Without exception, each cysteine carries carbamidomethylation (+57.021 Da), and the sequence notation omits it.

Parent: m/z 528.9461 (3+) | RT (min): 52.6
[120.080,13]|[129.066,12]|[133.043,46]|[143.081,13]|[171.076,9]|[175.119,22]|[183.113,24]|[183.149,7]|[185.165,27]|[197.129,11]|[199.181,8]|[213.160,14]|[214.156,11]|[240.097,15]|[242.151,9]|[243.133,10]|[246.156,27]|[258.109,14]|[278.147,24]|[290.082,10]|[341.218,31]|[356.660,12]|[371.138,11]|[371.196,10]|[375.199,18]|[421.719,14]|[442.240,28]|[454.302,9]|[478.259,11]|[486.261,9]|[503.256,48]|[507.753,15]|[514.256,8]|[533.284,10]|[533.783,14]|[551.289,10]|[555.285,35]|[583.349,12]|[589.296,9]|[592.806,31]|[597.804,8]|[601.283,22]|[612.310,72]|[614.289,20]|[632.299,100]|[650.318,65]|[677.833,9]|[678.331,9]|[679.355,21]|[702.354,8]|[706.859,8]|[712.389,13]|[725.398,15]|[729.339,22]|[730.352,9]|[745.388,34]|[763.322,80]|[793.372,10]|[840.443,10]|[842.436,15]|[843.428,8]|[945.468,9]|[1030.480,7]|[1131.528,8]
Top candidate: IVQLEEQIEQEAR (confidence 0.99)
Mods: none | Elemental formula: C67H113N19O25 | Theoretical neutral mass: 1583.8155 Da | Mass error: +0.6 ppm | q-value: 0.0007 | Organism: Rattus norvegicus | Neutral mass: 1583.816 Da
Peak identities: 175.12 y1; 246.16 y2; 375.20 y3; 503.26 y4; 632.30 y5; 745.39 y6; 1131.53 y9; 213.16 b2; 341.22 b3; 454.30 b4; 583.35 b5; 712.39 b6; 840.44 b7; 614.29 y5-H2O; 677.83 y11-H2O^2; 678.33 y11-NH3^2; 185.17 a2

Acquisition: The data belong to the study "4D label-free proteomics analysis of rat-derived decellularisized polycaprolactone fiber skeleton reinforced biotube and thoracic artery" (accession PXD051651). In terms of species, the sample is from Rattus norvegicus. Sample details: material: decellularized polycaprolactone fiber reinforced biotube. The protease here was trypsin. Precursors were fragmented using HCD; instrument: Orbitrap Fusion.